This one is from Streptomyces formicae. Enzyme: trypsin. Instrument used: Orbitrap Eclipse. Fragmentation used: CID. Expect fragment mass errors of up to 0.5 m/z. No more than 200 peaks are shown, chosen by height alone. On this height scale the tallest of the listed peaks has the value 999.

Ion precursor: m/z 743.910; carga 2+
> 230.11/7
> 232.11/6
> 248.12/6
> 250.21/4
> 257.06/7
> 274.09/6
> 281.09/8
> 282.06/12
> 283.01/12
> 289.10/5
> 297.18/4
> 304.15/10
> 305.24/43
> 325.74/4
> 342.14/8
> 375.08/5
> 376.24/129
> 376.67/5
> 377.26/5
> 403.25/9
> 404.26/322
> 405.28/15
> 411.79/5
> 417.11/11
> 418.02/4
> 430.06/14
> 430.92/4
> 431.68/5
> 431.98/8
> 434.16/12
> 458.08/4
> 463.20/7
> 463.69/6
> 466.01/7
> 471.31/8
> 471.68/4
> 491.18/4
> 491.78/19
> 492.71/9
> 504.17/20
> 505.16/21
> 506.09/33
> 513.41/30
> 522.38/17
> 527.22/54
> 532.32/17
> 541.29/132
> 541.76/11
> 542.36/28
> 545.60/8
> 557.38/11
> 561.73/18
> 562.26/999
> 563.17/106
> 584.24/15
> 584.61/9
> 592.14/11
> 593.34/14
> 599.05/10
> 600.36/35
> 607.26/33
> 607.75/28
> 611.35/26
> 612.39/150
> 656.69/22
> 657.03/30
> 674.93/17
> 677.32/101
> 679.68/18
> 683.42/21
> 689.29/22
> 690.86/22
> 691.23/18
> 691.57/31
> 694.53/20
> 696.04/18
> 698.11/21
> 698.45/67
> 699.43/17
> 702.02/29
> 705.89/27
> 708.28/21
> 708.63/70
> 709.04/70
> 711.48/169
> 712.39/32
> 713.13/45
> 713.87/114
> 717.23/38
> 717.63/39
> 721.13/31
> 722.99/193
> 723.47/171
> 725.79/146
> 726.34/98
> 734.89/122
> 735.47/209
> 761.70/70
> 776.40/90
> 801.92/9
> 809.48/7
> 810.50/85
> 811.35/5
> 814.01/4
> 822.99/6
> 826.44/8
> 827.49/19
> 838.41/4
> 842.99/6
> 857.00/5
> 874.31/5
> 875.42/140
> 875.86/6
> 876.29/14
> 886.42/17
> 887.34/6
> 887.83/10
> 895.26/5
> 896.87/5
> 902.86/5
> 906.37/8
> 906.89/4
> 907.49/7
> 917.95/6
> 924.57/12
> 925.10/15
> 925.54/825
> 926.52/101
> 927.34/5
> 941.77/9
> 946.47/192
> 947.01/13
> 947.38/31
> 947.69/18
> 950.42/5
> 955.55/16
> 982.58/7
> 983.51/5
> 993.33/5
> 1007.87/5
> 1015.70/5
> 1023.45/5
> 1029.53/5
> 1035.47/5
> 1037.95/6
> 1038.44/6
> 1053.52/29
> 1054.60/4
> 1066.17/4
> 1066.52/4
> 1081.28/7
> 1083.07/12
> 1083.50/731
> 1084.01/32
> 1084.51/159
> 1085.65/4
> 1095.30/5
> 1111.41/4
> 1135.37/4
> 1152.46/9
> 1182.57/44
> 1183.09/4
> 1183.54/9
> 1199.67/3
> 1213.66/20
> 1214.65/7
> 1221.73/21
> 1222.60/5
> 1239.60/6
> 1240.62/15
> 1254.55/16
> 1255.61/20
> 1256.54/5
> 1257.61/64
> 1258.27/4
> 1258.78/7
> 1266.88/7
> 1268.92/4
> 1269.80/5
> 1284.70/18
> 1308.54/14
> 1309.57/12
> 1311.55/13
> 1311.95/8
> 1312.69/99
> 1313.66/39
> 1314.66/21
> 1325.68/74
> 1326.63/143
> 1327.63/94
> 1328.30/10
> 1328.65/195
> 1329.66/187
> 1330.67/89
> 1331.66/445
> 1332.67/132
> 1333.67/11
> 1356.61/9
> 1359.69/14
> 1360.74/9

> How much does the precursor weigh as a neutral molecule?
That works out to 1485.805 Da: (m/z − 1.00728) × 2.

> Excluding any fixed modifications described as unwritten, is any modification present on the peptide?
Yes, as follows: a TMTpro tag on the N-terminus and carbamidomethylation on C9.

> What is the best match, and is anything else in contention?
(+304.21)-VHAVVDGAC(+57.02)VR
Certainty: secure, 99%

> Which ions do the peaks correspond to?
a1 = 376.24 | b1 = 404.26 | b1 13C = 405.28 | y4 = 505.16 | a2 = 513.41 | b2 = 541.29 | y5 = 562.26 | y5 13C = 563.17 | b3 = 612.39 | y6 = 677.32 | a4 = 683.42 | b4 = 711.48 | b4 13C = 712.39 | parent-18(2+) = 734.89 | y7 = 776.40 | b5 = 810.50 | b5 13C = 811.35 | y8 = 875.42 | b6 = 925.54 | b6 13C = 926.52 | y9 = 946.47 | b8 = 1053.52 | b8 13C = 1054.60 | y10 = 1083.50 | b9 = 1213.66 | b9 13C = 1214.65 | b10 = 1312.69 | b10 13C = 1313.66

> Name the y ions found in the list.
y4, y5, y6, y7, y8, y9 and y10.

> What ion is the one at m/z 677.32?
The annotation at m/z 677.32 is y6, which stands for the last 6 residues (DGACVR), charge 1+.

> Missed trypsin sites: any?
Count: 0.